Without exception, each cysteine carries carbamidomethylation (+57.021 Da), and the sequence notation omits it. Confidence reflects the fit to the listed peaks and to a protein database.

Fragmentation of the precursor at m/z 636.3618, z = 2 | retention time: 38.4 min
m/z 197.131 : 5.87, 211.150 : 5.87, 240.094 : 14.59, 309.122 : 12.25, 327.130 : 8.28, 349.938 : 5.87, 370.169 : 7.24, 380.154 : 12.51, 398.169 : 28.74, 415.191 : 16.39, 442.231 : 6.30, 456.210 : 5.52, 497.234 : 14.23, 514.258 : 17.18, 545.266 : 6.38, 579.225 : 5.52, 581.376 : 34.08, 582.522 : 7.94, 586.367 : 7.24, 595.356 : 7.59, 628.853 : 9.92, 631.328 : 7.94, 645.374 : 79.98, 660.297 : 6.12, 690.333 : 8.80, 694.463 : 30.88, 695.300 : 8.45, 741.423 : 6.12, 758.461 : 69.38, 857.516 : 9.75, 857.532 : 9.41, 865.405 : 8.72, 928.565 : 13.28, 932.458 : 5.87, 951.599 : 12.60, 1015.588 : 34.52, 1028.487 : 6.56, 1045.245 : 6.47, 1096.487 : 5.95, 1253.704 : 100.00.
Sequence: QQSAVIPLLM[+15.9949]R, 0.99
Calculated monoisotopic mass: 1270.7067 Da
Mass error: +1.8 ppm
Bond coverage: 5 of 10
Protein match: NuoE, NADH dehydrogenase I, E subunit (nuoE, Q57DU7)
Location: 38-48
Protein's organism: Brucella abortus
Measured neutral mass: 1270.709 Da
Order not fixed by the main ion series: P7-R11
Peak labels:
b2-NH3 240.094
b3-NH3 327.130
b4-NH3 398.169
b4 415.191
b5-NH3 497.234
b5 514.258
y5-CH4SO 581.376
y5 645.374
y6-CH4SO 694.463
y6-NH3 741.423
y6 758.461
y7 857.532
y8 928.565
y9-CH4SO 951.599
y9 1015.588

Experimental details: The sample was obtained from Brucella abortus. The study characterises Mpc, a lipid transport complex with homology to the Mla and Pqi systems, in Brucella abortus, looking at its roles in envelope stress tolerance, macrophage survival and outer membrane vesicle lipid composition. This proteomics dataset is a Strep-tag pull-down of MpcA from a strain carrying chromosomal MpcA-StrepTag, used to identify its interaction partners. Sample conditions: material: cell lysate; extract: Strep-tag affinity pull-down of MpcA (MagStrep XT beads). Protein digestion was performed with trypsin. Mass spectrometer used: timsTOF Pro.